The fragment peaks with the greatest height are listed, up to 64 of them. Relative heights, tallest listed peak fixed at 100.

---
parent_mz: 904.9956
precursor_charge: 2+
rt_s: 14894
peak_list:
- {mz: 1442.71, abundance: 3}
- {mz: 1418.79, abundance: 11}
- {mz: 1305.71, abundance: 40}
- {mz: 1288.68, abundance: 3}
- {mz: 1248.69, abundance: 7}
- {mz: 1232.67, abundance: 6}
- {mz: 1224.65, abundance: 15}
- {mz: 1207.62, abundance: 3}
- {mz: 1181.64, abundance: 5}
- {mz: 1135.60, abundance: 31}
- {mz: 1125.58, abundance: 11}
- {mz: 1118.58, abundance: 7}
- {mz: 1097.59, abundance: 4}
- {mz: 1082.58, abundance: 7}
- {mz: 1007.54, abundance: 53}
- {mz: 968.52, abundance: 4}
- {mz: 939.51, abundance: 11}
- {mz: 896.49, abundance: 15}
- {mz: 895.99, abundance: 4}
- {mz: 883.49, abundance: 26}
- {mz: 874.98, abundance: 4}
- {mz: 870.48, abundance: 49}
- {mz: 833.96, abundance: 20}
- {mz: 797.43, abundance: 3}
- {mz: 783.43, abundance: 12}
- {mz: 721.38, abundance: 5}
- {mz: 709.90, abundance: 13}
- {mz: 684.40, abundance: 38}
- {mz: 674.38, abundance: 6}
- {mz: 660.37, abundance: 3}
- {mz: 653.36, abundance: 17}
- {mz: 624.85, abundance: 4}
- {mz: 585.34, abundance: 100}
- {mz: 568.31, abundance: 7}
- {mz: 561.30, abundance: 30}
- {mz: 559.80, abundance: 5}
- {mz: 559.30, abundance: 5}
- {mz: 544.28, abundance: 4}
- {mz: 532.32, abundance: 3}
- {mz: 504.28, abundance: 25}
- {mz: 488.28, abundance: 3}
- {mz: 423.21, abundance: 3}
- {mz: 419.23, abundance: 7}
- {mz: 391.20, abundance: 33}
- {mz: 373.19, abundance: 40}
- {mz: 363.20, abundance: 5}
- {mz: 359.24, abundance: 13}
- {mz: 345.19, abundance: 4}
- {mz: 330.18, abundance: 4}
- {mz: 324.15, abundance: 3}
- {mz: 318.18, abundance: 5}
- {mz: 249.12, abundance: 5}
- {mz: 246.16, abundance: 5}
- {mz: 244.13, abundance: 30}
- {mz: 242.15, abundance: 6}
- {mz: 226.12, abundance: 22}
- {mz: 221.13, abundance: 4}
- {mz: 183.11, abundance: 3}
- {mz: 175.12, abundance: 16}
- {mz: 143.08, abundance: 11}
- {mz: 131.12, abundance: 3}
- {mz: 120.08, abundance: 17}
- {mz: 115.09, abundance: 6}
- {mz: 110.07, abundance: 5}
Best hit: (carb)-VTFLGLQHWVPELAR (confidence 99%)
Formula: C85H129N23O21; Precursor mass error: +1.8 ppm; Explained intensity: 90%; Backbone bonds with an ion: 14 of 14; Source protein: Lactadherin (MFGE8, Q08431); Protein positions: 93-107; Neutral mass: 1807.977 Da; Order not shown by the fragments: none
Ion assignments:
* 585.34 = y5
* 1007.54 = y8
* 870.48 = y7
* 1305.71 = y11
* 373.19 = b3-H2O
* 684.40 = y6
* 391.20 = b3
* 1135.60 = y9
* 244.13 = b2
* 561.30 = b5
* 504.28 = b4
* 226.12 = b2-H2O
* 833.96 = y14++
* 653.36 = y11++
* 120.08 = imm F
* 175.12 = y1
* 1224.65 = b10
* 896.49 = prec-NH3++
* 709.90 = y12++
* 359.24 = y3
* 783.43 = y13++
* 1418.79 = y12
* 1125.58 = b9
* 143.08 = b1
* 939.51 = b8
* 1248.69 = y10
* 568.31 = y9++
* 419.23 = int(TFLG)
* 1118.58 = y9-NH3
* 115.09 = a1
* 674.38 = b6
* 242.15 = int(LQ)
* 559.80 = y9-NH3++
* 363.20 = a3
* 246.16 = y2
* 249.12 = int(TF)
* 110.07 = imm H
* 559.30 = y9-H2O++
* 318.18 = int(FLG)
* 1097.59 = a9
* 221.13 = int(TF-CO)
* 895.99 = prec-H2O++
* 624.85 = y10++
* 324.15 = int(HW)
* 1288.68 = y11-NH3
* 488.28 = y4
* 1207.62 = b10-NH3
* 423.21 = int(HWV)

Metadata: The analysed material came from Homo sapiens. The sample: material: cell line; strain: SNU119. The proteins underwent trypsin digestion. Acquired with HCD fragmentation.